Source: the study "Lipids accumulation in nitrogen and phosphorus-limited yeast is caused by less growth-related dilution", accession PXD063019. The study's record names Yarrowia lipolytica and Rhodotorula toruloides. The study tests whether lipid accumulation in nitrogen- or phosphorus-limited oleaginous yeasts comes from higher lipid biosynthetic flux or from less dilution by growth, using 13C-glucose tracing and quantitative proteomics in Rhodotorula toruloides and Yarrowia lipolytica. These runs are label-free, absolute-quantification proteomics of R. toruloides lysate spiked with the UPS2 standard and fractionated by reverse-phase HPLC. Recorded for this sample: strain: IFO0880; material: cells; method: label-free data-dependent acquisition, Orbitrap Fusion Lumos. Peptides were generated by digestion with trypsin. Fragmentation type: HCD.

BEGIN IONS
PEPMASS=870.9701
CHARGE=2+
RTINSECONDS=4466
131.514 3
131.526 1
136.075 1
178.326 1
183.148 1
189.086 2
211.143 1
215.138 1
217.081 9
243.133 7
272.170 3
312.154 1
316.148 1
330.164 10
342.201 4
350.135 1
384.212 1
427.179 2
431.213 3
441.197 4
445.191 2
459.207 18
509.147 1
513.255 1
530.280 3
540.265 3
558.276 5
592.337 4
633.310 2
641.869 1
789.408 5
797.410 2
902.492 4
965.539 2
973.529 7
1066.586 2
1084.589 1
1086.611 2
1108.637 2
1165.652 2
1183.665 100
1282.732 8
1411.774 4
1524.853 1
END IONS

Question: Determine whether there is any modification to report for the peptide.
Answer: Modifications to report: none.

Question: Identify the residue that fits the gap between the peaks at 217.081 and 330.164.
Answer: The gap equals 113.083 and corresponds to leucine or isoleucine (L/I), which has a residue mass of 113.084.

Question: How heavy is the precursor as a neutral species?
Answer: It comes to 1739.926 Da, via (m/z − 1.00728) × 2.

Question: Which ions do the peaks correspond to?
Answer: 183.148 -> int PI-CO, 189.086 -> a2, 211.143 -> int PI, 215.138 -> int EL-CO, 217.081 -> b2, 243.133 -> int EL, 312.154 -> b3-H2O, 330.164 -> b3, 342.201 -> int LEV, 431.213 -> a4, 441.197 -> b4-H2O, 459.207 -> b4, 530.280 -> a5, 540.265 -> b5-H2O, 558.276 -> b5, 592.337 -> y11 2+, 633.310 -> y6, 641.869 -> y12 2+, 789.408 -> y7, 902.492 -> y8, 973.529 -> y9, 1086.611 -> y10, 1108.637 -> b10, 1165.652 -> y11-H2O, 1183.665 -> y11, 1282.732 -> y12, 1411.774 -> y13, 1524.853 -> y14

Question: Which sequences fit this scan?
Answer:
1. SELEVPIAIRPTSETV - 99%

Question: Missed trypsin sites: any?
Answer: Missed sites: 0.

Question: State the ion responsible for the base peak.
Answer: m/z 1183.665 corresponds to y11, i.e. the last 11 residues (PIAIRPTSETV), charge 1+.

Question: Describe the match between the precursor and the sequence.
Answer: The expected m/z is 870.9725, making the error -2.8 ppm.